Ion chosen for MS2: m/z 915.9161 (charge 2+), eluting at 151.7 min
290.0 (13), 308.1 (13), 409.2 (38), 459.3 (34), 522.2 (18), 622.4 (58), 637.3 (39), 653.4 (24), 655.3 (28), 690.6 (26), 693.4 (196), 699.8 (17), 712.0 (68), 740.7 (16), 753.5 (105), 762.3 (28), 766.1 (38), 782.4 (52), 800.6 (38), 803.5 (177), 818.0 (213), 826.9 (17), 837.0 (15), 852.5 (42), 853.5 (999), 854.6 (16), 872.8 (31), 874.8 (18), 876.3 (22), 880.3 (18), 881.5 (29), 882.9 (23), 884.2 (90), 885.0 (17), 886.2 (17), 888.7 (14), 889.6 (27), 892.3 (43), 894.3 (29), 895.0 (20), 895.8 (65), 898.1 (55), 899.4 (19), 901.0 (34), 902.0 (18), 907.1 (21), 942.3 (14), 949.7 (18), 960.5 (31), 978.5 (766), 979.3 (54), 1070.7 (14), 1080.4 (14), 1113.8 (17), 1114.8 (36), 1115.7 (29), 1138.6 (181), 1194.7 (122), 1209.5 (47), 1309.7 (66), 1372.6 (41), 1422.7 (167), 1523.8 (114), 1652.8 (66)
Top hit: [TMT6plex]-TQYAC[Carbamidomethyl]PPFDLTEC[Carbamidomethyl]
Probability: 99%
Modifications: a TMT 6/10/11-plex tag on the N-terminus, carbamidomethylation on C5 and carbamidomethylation on C13 | Elemental formula: C77[13C]4H120N17[15N]O26S2 | Intensity explained: 66% | Bond coverage: 10 of 12 | Neutral mass: 1829.818 Da | Residues the ladder does not order: T1-Q2, P7-F8
Labelled peaks: 308.1 y2 | 409.2 y3 | 522.2 y4 | 637.3 y5 | 881.5 y7 | 978.5 y8 | 1138.6 y9 | 1209.5 y10 | 1372.6 y11 | 459.3 b2 | 622.4 b3 | 693.4 b4 | 853.5 b5 | 1194.7 b8 | 1309.7 b9 | 1422.7 b10 | 1523.8 b11 | 1652.8 b12 | 960.5 y8-H2O | 907.1 precursor-H2O++ | 854.6 b5 isotope | 979.3 y8 isotope

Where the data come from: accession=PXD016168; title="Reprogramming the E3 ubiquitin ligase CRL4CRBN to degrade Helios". This one is from Homo sapiens. Sample conditions: run type: fraction series; strain: Jurkat; material: cells; health: T-cell acute lymphoblastic leukemia cell line; time: 4 hours; tmt channels: vehicle (DMSO) x3, ALV1 1 µM, ALV2 1 µM; fraction: 21. Digestion enzyme: trypsin. Fragmentation was carried out by CID, with Orbitrap Fusion Lumos as the instrument. Fragment tolerance: 0.5 m/z.